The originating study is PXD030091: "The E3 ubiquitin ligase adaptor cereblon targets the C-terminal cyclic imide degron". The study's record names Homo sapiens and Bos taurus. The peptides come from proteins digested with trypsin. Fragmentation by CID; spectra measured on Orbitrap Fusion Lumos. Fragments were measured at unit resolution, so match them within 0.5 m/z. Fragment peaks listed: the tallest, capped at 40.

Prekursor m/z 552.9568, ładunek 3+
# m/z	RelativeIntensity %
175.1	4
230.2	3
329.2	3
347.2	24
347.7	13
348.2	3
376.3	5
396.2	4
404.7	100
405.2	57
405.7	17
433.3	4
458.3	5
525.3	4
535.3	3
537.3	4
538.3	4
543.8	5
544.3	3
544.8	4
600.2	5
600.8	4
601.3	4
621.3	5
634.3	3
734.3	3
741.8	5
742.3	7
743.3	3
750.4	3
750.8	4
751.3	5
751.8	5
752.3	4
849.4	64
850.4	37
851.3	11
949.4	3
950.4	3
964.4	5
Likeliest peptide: [+229.1629]-VEYLDDRNTFR
P(correct): 0.99
Calculated mass: 1655.8470 Da | Mass error: +0.9 ppm | Backbone bonds with an ion: 8 of 10 | Protein: Cellular tumor antigen p53 (TP53, P04637) | Position in protein: 203-213 | Order taken from the database: N8-F10
Peak identities:
  175.1 y1 +R
  537.3 y4 +NTF
  347.2 y5(2+) +R
  404.7 y6(2+) +D
  600.2 y9(2+) +YLD
  329.2 b1 +[+229.1629]-V
  458.3 b2 +E
  621.3 b3 +Y
  734.3 b4 +L
  849.4 b5 +D
  964.4 b6 +D
  741.8 b10(2+)
  850.4 b5 iso1